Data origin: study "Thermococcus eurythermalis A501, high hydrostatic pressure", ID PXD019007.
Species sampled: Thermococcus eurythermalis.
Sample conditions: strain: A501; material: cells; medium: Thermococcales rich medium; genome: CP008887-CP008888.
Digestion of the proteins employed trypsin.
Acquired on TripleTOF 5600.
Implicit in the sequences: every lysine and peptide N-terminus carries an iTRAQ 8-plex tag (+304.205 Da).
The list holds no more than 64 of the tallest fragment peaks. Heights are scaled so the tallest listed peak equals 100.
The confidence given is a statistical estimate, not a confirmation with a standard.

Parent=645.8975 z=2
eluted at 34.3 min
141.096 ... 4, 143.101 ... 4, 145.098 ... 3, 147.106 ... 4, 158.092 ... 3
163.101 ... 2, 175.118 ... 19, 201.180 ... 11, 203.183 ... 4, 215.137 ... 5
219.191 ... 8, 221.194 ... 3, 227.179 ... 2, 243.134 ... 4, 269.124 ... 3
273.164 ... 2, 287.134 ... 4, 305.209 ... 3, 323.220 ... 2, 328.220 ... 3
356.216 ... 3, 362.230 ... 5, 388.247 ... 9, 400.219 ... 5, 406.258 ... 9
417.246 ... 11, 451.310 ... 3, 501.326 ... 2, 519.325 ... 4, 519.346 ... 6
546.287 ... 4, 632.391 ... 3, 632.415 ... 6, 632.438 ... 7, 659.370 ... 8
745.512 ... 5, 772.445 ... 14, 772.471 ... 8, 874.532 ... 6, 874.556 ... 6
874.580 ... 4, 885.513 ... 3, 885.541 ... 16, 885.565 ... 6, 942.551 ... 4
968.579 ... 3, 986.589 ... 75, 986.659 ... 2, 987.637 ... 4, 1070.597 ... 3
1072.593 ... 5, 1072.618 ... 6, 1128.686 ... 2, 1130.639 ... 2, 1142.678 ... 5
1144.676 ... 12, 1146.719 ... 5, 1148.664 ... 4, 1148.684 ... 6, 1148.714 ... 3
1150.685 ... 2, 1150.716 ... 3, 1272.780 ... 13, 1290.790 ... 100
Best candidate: TLLLELER (65%) / TILLEIER (30%)
Assigned peaks, taking the likeliest candidate:
p 1290.790
y1 175.118
y7 885.541
y6 772.445
y3 417.246
b1 406.258
y5 659.370
b3 632.438
b5 874.556
b2 519.346
b4 745.512
y3-17 400.219
y4 546.287
b6 987.637
y2-17 287.134
LLE internal 356.216
y1-17 158.092
b2-18 501.326